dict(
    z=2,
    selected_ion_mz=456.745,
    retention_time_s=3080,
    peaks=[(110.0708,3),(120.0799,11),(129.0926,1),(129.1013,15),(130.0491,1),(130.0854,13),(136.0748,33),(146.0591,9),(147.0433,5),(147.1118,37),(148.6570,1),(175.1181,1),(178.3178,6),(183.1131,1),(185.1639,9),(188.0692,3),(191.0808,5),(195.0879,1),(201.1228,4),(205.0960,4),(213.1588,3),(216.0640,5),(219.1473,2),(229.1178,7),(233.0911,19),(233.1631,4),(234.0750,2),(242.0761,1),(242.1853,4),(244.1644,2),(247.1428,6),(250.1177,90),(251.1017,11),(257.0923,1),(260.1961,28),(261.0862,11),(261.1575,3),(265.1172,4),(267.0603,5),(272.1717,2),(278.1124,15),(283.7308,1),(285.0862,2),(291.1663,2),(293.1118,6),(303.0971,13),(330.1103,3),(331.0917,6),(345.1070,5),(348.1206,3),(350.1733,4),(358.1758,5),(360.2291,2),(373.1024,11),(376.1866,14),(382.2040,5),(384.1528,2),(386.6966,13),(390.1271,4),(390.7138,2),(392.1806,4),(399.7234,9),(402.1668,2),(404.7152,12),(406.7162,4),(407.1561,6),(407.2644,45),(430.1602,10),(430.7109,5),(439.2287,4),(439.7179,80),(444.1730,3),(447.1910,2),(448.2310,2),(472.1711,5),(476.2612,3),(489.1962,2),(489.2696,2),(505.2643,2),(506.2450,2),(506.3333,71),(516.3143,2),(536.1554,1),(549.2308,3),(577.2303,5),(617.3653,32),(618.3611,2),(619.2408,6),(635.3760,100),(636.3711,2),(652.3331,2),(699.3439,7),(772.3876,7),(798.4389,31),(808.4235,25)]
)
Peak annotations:
y1: 147.1118
y2: 260.1961
y3: 407.2644
y4: 506.3333
y5: 635.3760
y6: 798.4389
y6++: 399.7234
b2: 278.1124
b3: 407.1561
y1-H2O: 129.1013
y1-NH3: 130.0854
y2-H2O: 242.1853
y5-H2O: 617.3653
y6-H2O++: 390.7138
b2-NH3: 261.0862
b3-NH3: 390.1271
b4-NH3: 489.1962
a2: 250.1177
parent-NH3++: 448.2310
internal EV-CO: 201.1228
internal VF-CO: 219.1473
internal EV: 229.1178
internal FL-CO: 233.1631
internal VF: 247.1428
internal FL: 261.1575
internal YE-CO: 265.1172
internal YE: 293.1118
internal EVF-H2O: 358.1758
internal VFL: 360.2291
internal EVF: 376.1866
internal YEV: 392.1806
internal EVFL: 489.2696
F immonium: 120.0799
Y immonium: 136.0748
Top hit: NYEVFLK, medium, 65% / NYEVFIK, very low, 35%

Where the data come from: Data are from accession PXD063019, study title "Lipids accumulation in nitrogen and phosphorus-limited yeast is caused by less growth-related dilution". The study covers Yarrowia lipolytica and Rhodotorula toruloides. Experimental condition: strain: IFO0880; material: cells; method: label-free data-dependent acquisition, Orbitrap Fusion Lumos. The protein sample was treated with trypsin for digestion. Fragmentation: HCD.